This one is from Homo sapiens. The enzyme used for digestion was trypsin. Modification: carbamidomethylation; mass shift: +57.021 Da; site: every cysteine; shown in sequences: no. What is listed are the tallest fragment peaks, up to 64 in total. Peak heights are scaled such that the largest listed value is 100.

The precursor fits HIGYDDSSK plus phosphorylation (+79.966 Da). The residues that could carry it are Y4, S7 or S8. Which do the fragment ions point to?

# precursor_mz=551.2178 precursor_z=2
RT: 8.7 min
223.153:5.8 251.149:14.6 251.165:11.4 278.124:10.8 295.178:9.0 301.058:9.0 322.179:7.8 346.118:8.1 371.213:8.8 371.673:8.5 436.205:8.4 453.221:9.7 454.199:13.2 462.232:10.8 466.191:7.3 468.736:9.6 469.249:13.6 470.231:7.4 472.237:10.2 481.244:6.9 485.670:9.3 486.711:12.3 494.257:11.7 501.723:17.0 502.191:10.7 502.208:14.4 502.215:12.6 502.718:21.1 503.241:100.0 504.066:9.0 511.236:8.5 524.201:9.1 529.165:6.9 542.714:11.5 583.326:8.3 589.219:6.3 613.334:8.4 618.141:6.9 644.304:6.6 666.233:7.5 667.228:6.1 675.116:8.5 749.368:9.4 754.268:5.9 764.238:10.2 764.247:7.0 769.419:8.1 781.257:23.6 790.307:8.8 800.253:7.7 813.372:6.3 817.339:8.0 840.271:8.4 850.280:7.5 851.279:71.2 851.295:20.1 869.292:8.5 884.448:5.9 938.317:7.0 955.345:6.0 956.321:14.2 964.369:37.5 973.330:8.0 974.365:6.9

The modification resides on Y4; written in full, HIGY(+79.97)DDSSK. Putting the modification on Y4 matches y(4) at 436.205, b(5) at 666.233 and b(6) at 781.257; putting it on S7 does not. Modification at Y4 explains y(4) at 436.205, b(5) at 666.233 and b(6) at 781.257; modification at S8 does not.

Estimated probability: 0.99
Annotated peaks: 851.279 y(7), 964.369 y(8), 781.257 b(6), 251.149 b(2), 436.205 y(4), 666.233 b(5), 850.280 b(7)-H2O, 223.153 a(2)